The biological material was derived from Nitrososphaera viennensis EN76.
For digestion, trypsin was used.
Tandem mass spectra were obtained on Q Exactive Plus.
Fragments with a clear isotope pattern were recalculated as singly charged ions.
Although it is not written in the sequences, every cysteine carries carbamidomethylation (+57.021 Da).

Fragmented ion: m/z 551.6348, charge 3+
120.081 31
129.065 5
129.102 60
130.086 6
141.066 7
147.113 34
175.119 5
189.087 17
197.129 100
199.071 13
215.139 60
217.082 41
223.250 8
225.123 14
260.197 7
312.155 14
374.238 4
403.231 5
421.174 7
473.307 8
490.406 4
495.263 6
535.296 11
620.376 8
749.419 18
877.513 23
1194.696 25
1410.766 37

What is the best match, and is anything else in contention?
ELSEFGIKEFVNIK (99%)

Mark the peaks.
y1-18 (129.102), a2 (215.139), SE internal (217.082), y12 (1410.766), y1 (147.113), immonium F (120.081), y10 (1194.696), y7 (877.513), y6 (749.419), SE-28 internal (189.087), b3-18 (312.155), b2-18 (225.123), SE-18 internal (199.071), y5 (620.376), y4 (473.307), y2 (260.197), SEFG internal (421.174), y1-17 (130.086), y3 (374.238)